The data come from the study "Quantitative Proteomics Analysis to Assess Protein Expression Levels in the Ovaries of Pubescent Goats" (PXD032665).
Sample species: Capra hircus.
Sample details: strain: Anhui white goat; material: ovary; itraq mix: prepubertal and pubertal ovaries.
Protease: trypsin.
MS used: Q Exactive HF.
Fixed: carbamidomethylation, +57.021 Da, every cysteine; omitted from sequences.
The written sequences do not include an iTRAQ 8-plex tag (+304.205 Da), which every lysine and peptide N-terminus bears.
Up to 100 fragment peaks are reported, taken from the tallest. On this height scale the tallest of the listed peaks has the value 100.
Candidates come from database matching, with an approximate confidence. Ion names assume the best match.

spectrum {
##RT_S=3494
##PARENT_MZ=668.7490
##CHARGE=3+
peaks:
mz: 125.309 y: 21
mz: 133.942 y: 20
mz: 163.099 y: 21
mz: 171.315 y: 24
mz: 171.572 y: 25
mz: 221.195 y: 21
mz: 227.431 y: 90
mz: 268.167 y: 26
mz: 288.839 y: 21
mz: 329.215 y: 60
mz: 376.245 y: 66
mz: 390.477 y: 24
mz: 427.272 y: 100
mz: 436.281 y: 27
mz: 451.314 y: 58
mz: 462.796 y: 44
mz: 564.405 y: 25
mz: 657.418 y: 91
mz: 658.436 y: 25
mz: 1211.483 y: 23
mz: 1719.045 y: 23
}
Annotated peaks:
m/z 451.314: y1 +K
m/z 564.405: y2 +L
m/z 376.245: b1 +A
m/z 657.418: b4 +PLA
Top hit: APLAITAAVEQALK - high
Formula: C77[13C]14H158N22[15N]2O25
Calculated monoisotopic mass: 2003.2240 Da
Share of listed intensity explained: 29%
Bonds covered: 4 of 13
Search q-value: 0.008
Stretches of unproven order: P2-A4, I5-A12